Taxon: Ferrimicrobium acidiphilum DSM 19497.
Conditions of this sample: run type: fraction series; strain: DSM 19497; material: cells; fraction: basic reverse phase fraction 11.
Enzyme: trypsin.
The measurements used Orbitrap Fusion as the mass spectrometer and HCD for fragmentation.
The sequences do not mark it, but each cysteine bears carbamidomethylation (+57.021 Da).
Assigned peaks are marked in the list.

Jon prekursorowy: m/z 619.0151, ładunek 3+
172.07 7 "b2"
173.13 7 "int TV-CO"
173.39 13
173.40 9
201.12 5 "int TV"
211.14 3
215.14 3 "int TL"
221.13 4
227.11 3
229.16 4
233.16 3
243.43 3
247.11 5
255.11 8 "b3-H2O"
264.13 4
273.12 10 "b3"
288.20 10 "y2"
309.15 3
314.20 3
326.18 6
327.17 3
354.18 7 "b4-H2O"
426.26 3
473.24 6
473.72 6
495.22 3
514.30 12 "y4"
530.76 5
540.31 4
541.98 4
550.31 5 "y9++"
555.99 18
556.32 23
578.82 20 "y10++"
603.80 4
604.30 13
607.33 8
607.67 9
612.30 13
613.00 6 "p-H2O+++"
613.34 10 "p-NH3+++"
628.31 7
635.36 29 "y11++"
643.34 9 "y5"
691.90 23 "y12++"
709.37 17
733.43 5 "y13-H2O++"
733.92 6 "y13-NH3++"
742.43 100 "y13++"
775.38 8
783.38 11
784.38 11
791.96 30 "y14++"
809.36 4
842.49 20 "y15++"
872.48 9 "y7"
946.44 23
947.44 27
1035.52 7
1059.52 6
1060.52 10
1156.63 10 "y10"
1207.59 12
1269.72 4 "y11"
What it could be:
- GNTVTLIGNLTKEPELR, probability 99%
Mods: none
Theoretical neutral mass: 1854.0211 Da
Explained intensity: 52%
Backbone bonds with an ion: 11 of 16
Protein match: Single-stranded DNA-binding protein (ssb, A0A0D8FW67)
Residues: 4-20
Protein's organism: Ferrimicrobium acidiphilum
Termini: one end was not made by the enzyme
Order taken from the database: G1-N2, N9-L10, T11-K12, P14-E15, L16-R17